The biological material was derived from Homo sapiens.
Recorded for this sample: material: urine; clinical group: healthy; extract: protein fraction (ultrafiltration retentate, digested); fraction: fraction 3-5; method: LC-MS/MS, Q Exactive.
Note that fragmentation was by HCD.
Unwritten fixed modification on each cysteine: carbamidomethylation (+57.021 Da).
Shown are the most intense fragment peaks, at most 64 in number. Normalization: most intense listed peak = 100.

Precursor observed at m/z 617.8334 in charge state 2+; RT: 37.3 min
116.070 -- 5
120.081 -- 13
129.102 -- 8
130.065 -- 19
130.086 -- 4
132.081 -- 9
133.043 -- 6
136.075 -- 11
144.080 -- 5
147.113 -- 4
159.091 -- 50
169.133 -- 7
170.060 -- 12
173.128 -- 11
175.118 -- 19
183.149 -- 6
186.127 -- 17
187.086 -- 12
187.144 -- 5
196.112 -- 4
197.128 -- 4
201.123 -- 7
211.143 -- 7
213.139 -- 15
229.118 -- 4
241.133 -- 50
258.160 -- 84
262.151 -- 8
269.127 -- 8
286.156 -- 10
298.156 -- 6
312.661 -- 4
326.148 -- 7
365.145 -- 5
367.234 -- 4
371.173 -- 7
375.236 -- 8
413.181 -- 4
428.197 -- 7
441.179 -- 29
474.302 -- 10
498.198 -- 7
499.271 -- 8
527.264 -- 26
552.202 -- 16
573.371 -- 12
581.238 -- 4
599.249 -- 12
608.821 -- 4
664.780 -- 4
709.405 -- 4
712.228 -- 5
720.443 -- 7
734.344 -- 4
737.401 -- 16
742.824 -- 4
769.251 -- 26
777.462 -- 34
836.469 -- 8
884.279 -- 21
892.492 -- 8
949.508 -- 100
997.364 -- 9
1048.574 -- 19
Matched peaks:
175.118 → y1
262.151 → y2
375.236 → y3
474.302 → y4
573.371 → y5
720.443 → y6
777.462 → y7
892.492 → y8
949.508 → y9
1048.574 → y10
286.156 → b2
258.160 → a2
608.821 → p-18(2+)
173.128 → IS-28 internal
201.123 → IS internal
120.081 → imm F
159.091 → imm W
Putative IDs:
* WVGDGFVVISR - 99%
Chemical formula: C58H87N15O15
Calculated mass: 1233.6506 Da
Error: +1.3 ppm
Matched intensity: 46%
Taxon: Homo sapiens
Observed mass: 1233.652 Da